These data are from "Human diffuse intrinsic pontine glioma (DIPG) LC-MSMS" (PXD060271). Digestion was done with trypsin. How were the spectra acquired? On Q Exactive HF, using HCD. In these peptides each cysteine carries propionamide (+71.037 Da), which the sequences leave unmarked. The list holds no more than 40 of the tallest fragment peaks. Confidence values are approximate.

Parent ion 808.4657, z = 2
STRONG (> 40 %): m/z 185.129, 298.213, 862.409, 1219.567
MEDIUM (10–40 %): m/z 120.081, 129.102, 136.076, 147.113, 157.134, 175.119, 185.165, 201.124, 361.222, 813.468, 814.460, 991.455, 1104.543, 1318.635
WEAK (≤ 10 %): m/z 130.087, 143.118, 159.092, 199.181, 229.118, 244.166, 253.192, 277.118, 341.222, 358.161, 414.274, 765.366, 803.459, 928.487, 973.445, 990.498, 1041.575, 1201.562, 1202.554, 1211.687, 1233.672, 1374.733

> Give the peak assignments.
120.081: Imm-F
129.102: y1-18
130.087: y1-17
136.076: Imm-Y
147.113: y1
803.459: b7
813.468: y7
928.487: y8
1041.575: y9
1211.687: y11
1233.672: b11
1374.733: y12

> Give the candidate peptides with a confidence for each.
KLYGLLDPSVFHVK
Confidence: 0.99

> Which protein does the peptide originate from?
Nucleolar complex protein 4 homolog (NOC4L, Q9BVI4), residues 329 to 342.

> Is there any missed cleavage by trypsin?
The missed-cleavage count is 1, with no cut after K1.

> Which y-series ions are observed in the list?
y1, y7, y8, y9, y11 and y12.

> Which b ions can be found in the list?
b7 and b11.